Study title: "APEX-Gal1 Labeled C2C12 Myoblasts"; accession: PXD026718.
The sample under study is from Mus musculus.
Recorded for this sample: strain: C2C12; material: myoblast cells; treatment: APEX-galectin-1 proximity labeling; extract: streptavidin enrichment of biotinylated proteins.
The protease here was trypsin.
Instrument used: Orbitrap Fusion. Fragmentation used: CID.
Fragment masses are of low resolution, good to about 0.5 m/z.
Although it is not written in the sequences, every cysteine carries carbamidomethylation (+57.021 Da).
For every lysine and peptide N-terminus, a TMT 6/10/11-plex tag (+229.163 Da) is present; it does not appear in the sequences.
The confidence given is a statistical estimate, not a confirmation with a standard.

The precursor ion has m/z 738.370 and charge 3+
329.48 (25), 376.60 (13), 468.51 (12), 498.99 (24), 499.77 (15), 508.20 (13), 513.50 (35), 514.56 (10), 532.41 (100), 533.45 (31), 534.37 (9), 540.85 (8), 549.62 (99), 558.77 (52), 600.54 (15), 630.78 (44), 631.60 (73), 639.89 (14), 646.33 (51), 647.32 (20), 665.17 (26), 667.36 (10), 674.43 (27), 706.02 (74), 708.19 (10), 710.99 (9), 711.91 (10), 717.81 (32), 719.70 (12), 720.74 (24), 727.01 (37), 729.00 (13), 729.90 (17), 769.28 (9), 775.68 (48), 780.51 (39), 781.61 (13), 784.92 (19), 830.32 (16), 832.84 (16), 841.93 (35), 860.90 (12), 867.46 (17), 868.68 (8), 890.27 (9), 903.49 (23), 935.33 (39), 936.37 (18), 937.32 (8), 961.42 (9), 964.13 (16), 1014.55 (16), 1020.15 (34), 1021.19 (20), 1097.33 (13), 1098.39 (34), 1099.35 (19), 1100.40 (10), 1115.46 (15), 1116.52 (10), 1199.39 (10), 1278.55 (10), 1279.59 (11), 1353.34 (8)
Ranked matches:
1. VPSPGISFTYCENPM(+15.99)IR: 0.99
Molecular formula: C95[13C]4H154N23[15N]O29S2
Calculated monoisotopic mass: 2212.0860 Da
Explained intensity: 56%
Cleavages seen: 12 of 16
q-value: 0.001
Measured neutral mass: 2212.088 Da
Order taken from the database: P2-S3, P4-G5, C11-E12, M15-I16
Peak identities:
329.48 25 b1+
376.60 13 none
468.51 12 y7++
498.99 24 b8-H2O++
499.77 15 none
508.20 13 b8++
513.50 35 b3+
514.56 10 b3+ iso1
532.41 100 y4+
533.45 31 y4+ iso1
534.37 9 none
540.85 8 none
549.62 99 y8++ or b9-H2O++
558.77 52 b9++
600.54 15 y9++
630.78 44 none
631.60 73 none
639.89 14 b10++
646.33 51 y5+
647.32 20 y5+ iso1
665.17 26 none
667.36 10 b5+
674.43 27 none
706.02 74 none
708.19 10 none
710.99 9 b11-H2O++
711.91 10 none
717.81 32 y11++
719.70 12 none
720.74 24 none
727.01 37 none
729.00 13 none
729.90 17 none
769.28 9 none
775.68 48 y6+ or b12-H2O++
780.51 39 b6+
781.61 13 b6+ iso1
784.92 19 none
830.32 16 none
832.84 16 none
841.93 35 none
860.90 12 none
867.46 17 b7+
868.68 8 none
890.27 9 b14++
903.49 23 none
935.33 39 y7+
936.37 18 y7+ iso1
937.32 8 none
961.42 9 none
964.13 16 none
1014.55 16 b8+
1020.15 34 b16++
1021.19 20 none
1097.33 13 none
1098.39 34 y8+
1099.35 19 y8+ iso1
1100.40 10 none
1115.46 15 none
1116.52 10 none
1199.39 10 y9+
1278.55 10 none
1279.59 11 none
1353.34 8 none